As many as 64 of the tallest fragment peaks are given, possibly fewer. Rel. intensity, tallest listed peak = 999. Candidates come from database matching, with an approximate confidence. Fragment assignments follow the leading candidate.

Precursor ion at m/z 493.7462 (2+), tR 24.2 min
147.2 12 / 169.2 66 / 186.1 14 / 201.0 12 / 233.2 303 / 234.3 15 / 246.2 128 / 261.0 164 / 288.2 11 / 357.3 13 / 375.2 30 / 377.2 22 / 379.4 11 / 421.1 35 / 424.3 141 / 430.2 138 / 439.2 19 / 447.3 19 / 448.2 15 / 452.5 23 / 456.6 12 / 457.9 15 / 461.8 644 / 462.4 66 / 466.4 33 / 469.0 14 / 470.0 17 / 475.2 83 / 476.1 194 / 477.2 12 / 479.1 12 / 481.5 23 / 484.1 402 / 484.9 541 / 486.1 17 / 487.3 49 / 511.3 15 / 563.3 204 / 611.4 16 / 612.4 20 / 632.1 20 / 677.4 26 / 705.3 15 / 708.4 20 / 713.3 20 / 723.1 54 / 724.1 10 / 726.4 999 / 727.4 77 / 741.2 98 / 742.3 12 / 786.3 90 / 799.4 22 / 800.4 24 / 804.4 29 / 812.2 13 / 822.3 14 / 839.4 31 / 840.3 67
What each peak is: 233.2 = a2, 246.2 = y2, 261.0 = b2, 375.2 = y3, 424.3 = b3, 476.1 = y4, 477.2 = y4 13C, 484.9 = parent-H2O^2, 563.3 = y5, 726.4 = y6, 727.4 = y6 13C, 741.2 = b6, 742.3 = b6 13C, 839.4 = y7, 840.3 = b7
Sequences that fit: {"M(ox)IYSTEVK": 0.98}
PTMs: oxidation on M1
Calculated monoisotopic mass: 985.4790 Da
Mass error: -1.2 ppm
Matched intensity: 57%
Observed mass: 985.478 Da

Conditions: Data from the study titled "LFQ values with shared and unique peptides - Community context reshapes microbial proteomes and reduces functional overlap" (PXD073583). Cell pellets sonicated, proteins separated by SDS-PAGE with in-gel digestion, or S-Trap plus basic pH reversed-phase fractionation for pairwise pellets; supernatants enriched with StrataClean beads then gel. C18 nanoLC, CID data-dependent MS/MS on LTQ Orbitrap, Velos Pro or Elite. Recorded for this sample: medium: YCFA medium. The digest was prepared with trypsin. The peptide ions were fragmented by CID. Fragment masses are of low resolution, good to about 0.5 m/z.